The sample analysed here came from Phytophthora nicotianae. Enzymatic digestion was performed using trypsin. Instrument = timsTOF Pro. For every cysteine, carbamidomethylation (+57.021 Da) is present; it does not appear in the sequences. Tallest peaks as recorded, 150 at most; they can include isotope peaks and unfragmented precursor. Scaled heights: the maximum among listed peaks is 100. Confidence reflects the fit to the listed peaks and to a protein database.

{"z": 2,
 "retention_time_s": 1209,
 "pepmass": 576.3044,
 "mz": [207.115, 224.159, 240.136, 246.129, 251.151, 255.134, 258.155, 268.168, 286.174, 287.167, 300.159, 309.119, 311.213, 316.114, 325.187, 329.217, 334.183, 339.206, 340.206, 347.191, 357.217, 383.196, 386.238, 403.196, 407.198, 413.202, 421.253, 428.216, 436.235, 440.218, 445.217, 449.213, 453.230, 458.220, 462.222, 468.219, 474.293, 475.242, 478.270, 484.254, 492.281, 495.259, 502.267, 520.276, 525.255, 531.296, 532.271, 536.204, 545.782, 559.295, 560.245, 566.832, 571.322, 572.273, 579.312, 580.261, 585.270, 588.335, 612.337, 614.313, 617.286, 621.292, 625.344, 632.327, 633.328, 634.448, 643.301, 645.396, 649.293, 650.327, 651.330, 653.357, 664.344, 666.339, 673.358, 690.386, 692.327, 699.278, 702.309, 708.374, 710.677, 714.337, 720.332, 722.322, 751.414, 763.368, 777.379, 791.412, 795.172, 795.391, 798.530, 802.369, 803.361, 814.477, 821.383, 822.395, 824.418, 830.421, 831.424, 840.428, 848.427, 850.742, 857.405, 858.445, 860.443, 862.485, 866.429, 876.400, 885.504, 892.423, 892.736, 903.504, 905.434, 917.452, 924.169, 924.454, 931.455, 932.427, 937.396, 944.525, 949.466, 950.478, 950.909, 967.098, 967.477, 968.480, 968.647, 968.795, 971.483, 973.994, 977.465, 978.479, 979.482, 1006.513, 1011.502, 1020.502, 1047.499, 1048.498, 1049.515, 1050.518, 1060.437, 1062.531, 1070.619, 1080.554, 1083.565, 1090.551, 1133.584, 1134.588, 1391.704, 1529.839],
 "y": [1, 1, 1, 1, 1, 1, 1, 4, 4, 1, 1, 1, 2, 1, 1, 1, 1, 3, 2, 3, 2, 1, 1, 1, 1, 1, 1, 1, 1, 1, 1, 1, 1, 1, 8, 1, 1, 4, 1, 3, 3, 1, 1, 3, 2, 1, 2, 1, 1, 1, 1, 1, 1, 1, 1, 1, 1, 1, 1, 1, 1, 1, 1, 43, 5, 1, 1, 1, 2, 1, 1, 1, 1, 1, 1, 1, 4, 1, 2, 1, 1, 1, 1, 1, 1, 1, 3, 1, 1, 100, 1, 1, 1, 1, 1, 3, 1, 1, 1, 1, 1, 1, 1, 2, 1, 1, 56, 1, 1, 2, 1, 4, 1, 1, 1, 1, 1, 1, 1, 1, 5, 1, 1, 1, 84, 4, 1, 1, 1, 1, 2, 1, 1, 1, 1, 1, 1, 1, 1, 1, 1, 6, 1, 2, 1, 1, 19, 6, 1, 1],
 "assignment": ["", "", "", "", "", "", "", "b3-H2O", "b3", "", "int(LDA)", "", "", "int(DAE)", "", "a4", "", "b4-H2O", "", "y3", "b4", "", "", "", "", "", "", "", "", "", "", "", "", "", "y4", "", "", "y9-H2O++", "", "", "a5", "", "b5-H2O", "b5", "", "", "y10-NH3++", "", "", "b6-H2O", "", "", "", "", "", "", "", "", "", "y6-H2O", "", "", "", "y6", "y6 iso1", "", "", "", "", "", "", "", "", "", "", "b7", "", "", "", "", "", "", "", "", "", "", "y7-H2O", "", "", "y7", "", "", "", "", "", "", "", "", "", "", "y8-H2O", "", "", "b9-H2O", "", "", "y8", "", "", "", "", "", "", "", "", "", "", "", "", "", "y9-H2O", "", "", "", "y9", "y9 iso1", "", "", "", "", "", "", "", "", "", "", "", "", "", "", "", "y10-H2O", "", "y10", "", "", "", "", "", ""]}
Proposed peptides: {"ALTAYGLDAEK": "near certain"}
Calculated monoisotopic mass: 1150.5870 Da; Intensity explained: 75%; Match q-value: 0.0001; Observed mass: 1150.594 Da; Residues the ladder does not order: G6-L7, A9-K11